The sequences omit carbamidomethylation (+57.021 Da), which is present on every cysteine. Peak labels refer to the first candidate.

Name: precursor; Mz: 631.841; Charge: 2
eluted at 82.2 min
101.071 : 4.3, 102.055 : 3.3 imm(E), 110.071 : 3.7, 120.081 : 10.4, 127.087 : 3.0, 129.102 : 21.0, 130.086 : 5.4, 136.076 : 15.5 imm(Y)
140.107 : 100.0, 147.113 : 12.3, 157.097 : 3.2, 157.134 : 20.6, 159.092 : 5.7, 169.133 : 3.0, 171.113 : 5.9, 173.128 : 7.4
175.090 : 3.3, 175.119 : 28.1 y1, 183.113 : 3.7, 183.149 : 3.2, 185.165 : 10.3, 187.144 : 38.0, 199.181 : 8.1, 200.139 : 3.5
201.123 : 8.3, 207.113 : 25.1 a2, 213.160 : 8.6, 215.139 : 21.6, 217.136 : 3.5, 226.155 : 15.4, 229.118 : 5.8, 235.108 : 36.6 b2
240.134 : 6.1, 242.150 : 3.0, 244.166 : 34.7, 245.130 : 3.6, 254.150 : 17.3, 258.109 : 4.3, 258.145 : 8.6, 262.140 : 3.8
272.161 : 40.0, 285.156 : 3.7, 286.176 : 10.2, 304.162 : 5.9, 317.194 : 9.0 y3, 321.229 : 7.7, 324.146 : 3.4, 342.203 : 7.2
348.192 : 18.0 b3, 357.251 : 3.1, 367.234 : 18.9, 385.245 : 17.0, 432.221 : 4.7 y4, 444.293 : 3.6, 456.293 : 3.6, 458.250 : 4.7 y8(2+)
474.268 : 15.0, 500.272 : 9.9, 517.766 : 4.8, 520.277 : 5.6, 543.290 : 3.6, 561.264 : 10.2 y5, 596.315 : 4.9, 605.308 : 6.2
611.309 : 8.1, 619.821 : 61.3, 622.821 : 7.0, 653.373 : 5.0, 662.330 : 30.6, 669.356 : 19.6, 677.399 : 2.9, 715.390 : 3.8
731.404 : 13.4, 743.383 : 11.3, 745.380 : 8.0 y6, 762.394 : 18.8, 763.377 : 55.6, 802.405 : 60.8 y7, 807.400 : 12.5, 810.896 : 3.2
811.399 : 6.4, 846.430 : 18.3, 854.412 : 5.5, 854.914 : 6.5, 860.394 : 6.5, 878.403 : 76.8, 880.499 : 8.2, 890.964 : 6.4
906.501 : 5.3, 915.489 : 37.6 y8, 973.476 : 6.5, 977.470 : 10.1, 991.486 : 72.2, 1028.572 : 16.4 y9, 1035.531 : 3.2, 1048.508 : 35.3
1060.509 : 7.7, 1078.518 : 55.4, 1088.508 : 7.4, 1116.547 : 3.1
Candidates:
- AYLLGK(+56.03)EDAAR (90%)
Molecular formula: C56H91N15O18
Monoisotopic mass: 1261.6667 Da
Intensity explained: 19%
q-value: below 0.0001
Protein's organism: Homo sapiens

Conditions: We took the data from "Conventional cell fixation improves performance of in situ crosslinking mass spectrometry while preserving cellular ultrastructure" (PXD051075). Species listed for the study: Escherichia coli and Homo sapiens. The sample: strain: A549; material: cells; treatment: no fixation; dose: 1 mM labeling reagent; time: 30 min labeling; medium: Ham's F-12K with 10% FBS. The peptides result from digestion with trypsin. Spectra were acquired by HCD fragmentation; the instrument was Orbitrap Eclipse.